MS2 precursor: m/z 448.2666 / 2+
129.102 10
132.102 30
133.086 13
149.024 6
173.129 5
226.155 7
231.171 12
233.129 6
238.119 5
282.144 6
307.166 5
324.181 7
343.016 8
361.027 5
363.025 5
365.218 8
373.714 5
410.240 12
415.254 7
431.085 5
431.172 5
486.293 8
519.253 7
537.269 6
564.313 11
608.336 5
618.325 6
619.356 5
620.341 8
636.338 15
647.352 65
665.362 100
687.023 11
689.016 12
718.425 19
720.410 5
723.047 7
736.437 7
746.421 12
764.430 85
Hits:
  KPPSPGTVL (0.99)
Modifications: none; Chemical formula: C41H70N10O12; Calculated mass: 894.5175 Da; Error: +1.3 ppm; Share of listed intensity explained: 66%; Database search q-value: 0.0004; Taxon: Homo sapiens; Stretches of unproven order: K1-P2, P3-S4, P5-G6
Ions assigned:
* 132.102 = y1
* 226.155 = b2
* 231.171 = y2
* 282.144 = int. PPS
* 324.181 = b7-H2O²⁺
* 373.714 = b8-H2O²⁺
* 410.240 = b4
* 486.293 = y5
* 537.269 = int. PPSPGT
* 564.313 = b6
* 647.352 = b7-H2O
* 665.362 = b7
* 736.437 = a8
* 746.421 = b8-H2O
* 764.430 = b8

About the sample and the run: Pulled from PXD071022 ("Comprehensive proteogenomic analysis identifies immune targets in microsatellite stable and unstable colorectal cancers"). The sample material stems from Homo sapiens. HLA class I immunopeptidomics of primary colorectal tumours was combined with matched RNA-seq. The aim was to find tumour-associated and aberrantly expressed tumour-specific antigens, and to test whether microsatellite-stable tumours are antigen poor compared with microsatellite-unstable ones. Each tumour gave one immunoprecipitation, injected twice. Experimental condition: material: primary tumor tissue (colon); clinical group: mucinous adenocarcinoma; extract: HLA class I peptides (W6/32 immunoprecipitation). No protease digestion was performed before the peptides were measured. Recorded on Orbitrap Ascend.